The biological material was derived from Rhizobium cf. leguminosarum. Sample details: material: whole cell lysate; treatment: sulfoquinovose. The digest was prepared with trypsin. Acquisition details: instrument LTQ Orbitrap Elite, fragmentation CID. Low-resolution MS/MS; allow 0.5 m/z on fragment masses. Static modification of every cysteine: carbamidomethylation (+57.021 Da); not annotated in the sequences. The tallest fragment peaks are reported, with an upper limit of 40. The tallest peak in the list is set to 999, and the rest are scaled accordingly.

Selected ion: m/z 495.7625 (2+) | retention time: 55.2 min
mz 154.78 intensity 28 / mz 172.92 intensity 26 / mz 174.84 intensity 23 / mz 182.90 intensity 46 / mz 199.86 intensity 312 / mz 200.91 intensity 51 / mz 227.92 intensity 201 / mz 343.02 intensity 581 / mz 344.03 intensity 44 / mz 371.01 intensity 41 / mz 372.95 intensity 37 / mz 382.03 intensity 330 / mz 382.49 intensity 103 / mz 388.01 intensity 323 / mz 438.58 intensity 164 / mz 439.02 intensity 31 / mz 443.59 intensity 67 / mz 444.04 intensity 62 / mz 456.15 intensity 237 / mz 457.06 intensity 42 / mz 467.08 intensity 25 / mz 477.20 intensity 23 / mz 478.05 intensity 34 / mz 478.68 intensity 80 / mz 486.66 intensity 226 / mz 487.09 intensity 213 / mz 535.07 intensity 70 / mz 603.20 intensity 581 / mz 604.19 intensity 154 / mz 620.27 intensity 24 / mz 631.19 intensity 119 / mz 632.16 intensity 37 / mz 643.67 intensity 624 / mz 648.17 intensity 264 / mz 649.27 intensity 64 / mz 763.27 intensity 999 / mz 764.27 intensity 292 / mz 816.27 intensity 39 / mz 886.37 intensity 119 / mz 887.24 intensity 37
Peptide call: NLCFLPAR (prob. 0.99)
Modified residues: only the fixed ones
Chemical formula: C44H71N13O11S
Monoisotopic mass: 989.5117 Da
Observed mass: 989.510 Da
Stretches of unproven order: P6-A7
Fragment annotation: y6 = 763.27 | y3 = 343.02 | y5 = 603.20 | y6++ = 382.03 | b3 = 388.01 | a2 = 199.86 | y6 isotope = 764.27 | b5 = 648.17 | y4 = 456.15 | parent-H2O++ = 486.66 | b2 = 227.92 | y7++ = 438.58 | y5 isotope = 604.19 | b5-NH3 = 631.19 | b4 = 535.07 | b5 isotope = 649.27 | y4 isotope = 457.06 | b3-NH3 = 371.01 | b7 = 816.27 | b5-NH3 isotope = 632.16 | a5 = 620.27 | y1 = 174.84